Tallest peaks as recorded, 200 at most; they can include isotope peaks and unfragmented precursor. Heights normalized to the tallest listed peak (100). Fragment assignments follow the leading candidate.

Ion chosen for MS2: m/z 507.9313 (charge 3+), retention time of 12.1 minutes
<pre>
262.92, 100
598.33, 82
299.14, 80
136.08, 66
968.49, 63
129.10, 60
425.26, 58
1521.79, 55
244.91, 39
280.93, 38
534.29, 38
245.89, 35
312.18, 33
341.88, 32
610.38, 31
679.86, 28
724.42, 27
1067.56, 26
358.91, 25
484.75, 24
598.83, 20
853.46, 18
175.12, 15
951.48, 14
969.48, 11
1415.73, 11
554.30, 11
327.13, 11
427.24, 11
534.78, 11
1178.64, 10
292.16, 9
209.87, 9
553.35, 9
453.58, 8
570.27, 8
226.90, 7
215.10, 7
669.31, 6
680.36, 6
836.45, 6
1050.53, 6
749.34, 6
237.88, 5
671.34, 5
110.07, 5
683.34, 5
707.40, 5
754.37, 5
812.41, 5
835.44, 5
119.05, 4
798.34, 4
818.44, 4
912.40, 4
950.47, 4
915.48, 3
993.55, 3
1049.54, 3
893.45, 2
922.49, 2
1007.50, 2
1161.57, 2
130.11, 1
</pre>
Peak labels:
175.12,y1
312.18,y2
425.26,y3
553.35,y4
610.38,y5
724.42,y6
853.46,y7
427.24,y7++
968.49,y8
484.75,y8++
1067.56,y9
534.29,y9++
598.33,y10++
679.86,y11++
327.13,b2
554.30,b4
669.31,b5
912.40,b7
707.40,y6-NH3
835.44,y7-H2O
836.45,y7-NH3
950.47,y8-H2O
951.48,y8-NH3
1049.54,y9-H2O
1050.53,y9-NH3
1178.64,y10-NH3
671.34,y11-NH3++
299.14,a2
1521.79,prec
215.10,int(VD)
110.07,imm. H
136.08,imm. Y
598.83,y10++ isotope
680.36,y11++ isotope
Likeliest peptide: YYKVDENGKIHR
Est. probability: 99%
Competing matches: none in contention
Formula: C68H104N20O20
Theoretical neutral mass: 1520.7736 Da
Mass error: -1.0 ppm
Intensity explained: 64%
Cleavages seen: 11 of 11
Neutral mass: 1520.772 Da

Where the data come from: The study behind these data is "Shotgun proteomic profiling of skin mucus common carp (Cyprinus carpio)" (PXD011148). The origin of the sample is Cyprinus carpio. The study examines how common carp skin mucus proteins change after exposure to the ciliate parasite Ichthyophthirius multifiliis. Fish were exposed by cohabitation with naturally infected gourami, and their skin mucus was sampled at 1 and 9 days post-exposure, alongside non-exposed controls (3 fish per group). Experimental condition: material: skin mucus; treatment: Ichthyophthirius multifiliis exposure by cohabitation; time: 9 days post-exposure; group: exposed 9 days. Protease: trypsin. The mass spectrometer was TripleTOF 5600.